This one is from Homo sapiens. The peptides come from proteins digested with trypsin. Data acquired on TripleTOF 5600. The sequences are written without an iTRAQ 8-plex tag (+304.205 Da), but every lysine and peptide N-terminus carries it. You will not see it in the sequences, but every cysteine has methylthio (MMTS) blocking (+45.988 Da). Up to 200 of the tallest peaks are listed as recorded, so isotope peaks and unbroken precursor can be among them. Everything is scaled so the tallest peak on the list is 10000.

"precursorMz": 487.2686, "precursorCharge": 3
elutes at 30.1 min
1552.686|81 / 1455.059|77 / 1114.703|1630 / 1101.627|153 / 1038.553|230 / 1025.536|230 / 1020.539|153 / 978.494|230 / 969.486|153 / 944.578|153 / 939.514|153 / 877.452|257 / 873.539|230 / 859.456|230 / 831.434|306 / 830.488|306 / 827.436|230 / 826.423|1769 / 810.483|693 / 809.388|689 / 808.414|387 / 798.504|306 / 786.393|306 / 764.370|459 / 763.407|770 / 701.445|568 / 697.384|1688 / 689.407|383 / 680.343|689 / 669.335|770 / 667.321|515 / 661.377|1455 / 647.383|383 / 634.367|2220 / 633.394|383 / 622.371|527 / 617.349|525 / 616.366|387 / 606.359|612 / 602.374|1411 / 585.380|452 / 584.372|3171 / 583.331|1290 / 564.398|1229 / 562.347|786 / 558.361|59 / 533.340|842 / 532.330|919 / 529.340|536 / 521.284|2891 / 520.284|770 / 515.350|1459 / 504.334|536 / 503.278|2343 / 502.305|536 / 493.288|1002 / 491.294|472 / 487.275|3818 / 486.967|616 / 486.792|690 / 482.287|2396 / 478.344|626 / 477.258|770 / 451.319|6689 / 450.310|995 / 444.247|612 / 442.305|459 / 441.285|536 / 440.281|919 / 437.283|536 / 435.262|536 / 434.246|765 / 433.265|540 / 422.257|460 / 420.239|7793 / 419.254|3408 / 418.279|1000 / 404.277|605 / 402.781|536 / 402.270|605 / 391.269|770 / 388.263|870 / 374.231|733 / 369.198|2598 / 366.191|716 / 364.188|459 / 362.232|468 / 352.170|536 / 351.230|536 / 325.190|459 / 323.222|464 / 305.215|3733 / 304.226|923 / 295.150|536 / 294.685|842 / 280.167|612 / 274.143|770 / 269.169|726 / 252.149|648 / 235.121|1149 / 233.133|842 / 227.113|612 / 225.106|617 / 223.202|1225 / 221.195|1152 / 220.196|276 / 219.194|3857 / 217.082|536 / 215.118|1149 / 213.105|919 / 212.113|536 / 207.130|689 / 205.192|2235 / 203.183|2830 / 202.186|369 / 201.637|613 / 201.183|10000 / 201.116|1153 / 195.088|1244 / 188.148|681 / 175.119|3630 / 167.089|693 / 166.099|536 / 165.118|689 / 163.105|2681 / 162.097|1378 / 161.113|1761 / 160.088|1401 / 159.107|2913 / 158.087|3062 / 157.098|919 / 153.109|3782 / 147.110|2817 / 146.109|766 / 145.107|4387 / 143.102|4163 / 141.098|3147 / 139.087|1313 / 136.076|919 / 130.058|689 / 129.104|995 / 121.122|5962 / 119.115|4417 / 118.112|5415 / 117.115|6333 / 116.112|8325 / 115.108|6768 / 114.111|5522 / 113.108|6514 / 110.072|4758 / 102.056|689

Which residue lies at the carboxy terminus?
Arginine, written R.

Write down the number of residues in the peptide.
It contains 10 residues.

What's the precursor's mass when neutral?
1458.784 Da, i.e. (m/z − 1.00728) × 3.

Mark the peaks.
116.11 is tag reporter | 420.24 is b1 | 115.11 is tag reporter | 113.11 is tag reporter | 117.12 is tag reporter | 121.12 is tag reporter | 114.11 is tag reporter | 118.11 is tag reporter | 110.07 is H immonium | 119.12 is tag reporter | 305.22 is whole tag | 175.12 is y1 | 521.28 is b2 | 369.20 is y3 | 482.29 is y4 | 503.28 is b2-H2O | 634.37 is b3 | 826.42 is y7 | 697.38 is y6 | 583.33 is y5 | 493.29 is a2 | 233.13 is y4-NH3 2+ | 763.41 is b4 | 102.06 is E immonium | 680.34 is y6-NH3 | 809.39 is y7-NH3 | 295.15 is y2-NH3 | 352.17 is y3-NH3 | 808.41 is y7-H2O | 616.37 is b3-H2O | 877.45 is b5 | 859.46 is b5-H2O | 978.49 is b6 | 939.51 is y8

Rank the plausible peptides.
DTLENTIGHR 0.90

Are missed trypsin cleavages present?
Missed cleavages: none.